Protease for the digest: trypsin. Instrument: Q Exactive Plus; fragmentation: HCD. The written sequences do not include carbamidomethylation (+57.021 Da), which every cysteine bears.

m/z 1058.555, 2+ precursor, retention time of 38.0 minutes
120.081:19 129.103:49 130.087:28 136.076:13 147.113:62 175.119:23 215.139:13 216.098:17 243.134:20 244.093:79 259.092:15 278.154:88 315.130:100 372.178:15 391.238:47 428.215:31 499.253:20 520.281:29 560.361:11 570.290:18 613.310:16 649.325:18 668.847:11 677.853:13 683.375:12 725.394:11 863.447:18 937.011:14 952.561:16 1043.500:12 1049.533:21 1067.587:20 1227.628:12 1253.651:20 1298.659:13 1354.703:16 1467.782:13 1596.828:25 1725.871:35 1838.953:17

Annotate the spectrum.
* 147.113 = y1
* 278.154 = y2
* 391.238 = y3
* 520.281 = y4
* 649.325 = y5
* 937.011 = y17²⁺
* 244.093 = b2
* 315.130 = b3
* 428.215 = b4
* 499.253 = b5
* 570.290 = b6
* 683.375 = b7
* 952.561 = b9
* 1067.587 = b10
* 1253.651 = b12
* 1354.703 = b13
* 677.853 = b13²⁺
* 1467.782 = b14
* 1596.828 = b15
* 1725.871 = b16
* 1838.953 = b17
* 129.103 = y1-H2O
* 130.087 = y1-NH3
* 668.847 = b13-H2O²⁺
* 725.394 = b14-H2O²⁺
* 216.098 = a2
* 215.139 = int TL
* 243.134 = int LE
* 259.092 = int EE
* 372.178 = int LEE

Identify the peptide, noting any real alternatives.
1. NEALAALLRDGETLEELMK 99%